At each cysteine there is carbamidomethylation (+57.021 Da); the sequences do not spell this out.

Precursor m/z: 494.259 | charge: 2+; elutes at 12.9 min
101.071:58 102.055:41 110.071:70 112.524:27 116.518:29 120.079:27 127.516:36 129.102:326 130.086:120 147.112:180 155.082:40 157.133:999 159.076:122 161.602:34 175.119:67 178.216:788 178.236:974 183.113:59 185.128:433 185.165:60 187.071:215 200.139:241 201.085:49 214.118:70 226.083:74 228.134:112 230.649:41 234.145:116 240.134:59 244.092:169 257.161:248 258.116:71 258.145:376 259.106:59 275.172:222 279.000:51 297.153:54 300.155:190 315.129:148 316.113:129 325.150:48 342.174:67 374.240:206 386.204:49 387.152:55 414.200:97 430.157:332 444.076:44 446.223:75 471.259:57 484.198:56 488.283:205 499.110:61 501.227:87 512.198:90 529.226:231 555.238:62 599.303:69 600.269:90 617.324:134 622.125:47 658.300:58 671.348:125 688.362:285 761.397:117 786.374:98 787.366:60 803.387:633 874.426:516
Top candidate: LADAENVQK [99%]
PTMs: none
Monoisotopic mass: 986.5033 Da
Intensity explained: 63%
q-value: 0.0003
Measured neutral mass: 986.503 Da
Assigned peaks:
mz,ion
101.071,immonium Q
102.055,immonium E
129.102,y1-H2O
130.086,y1-NH3
147.112,y1
157.133,a2
159.076,internal AD-CO
185.128,b2
187.071,internal AD
200.139,internal VQ-CO
201.085,internal AE
214.118,internal NV
226.083,internal EN-H2O
228.134,internal VQ
244.092,internal EN
257.161,y2-H2O
258.145,y2-NH3
275.172,y2
300.155,b3
315.129,internal AEN
316.113,internal DAE
374.240,y3
387.152,internal ADAE
414.200,internal AENV
430.157,internal DAEN
471.259,y4-NH3
488.283,y4
617.324,y5
688.362,y6
803.387,y7
874.426,y8

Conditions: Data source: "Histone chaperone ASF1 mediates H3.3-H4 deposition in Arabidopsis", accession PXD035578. Derived from Arabidopsis thaliana. Sample conditions: strain: Col-0; method: IP-MS, 140 min gradient, Orbitrap. Cleaved with trypsin. Ions fragmented via HCD.